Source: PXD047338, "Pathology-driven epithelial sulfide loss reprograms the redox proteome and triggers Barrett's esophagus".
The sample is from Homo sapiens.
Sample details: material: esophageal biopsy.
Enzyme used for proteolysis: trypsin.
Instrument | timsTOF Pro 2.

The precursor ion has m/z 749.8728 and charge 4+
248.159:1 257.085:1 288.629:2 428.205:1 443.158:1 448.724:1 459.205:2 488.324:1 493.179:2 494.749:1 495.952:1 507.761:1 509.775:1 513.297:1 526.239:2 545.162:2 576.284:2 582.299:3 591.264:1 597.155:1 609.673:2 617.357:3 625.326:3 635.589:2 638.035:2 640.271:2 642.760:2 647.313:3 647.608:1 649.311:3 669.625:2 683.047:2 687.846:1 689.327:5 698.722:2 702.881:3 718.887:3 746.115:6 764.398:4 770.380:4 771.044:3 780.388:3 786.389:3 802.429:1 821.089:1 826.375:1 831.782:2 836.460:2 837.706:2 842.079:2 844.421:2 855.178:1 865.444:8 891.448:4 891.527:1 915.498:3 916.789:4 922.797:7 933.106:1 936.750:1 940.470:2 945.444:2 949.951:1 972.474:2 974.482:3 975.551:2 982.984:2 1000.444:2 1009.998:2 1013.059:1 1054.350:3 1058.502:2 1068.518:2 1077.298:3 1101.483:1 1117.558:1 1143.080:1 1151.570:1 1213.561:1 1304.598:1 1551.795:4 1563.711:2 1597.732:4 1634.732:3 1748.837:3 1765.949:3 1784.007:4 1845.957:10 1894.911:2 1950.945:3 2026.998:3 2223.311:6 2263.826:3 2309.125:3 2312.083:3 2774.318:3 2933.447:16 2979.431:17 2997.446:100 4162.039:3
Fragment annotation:
507.761 b9^2
617.357 y5
702.881 y12^2
842.079 y22^3
844.421 b7
891.448 y15^2
922.797 y24^3
975.551 y8
982.984 y17-18^2
1068.518 y19-17^2
1551.795 y13
Best candidate: TEELNKEVASNTEM(+15.99)IQTSKTEITDLR - highly likely, 90%
Modified residues: oxidation on M14
Elemental formula: C123H210N34O50S
Intensity explained: 9%
Bonds covered: 9 of 25
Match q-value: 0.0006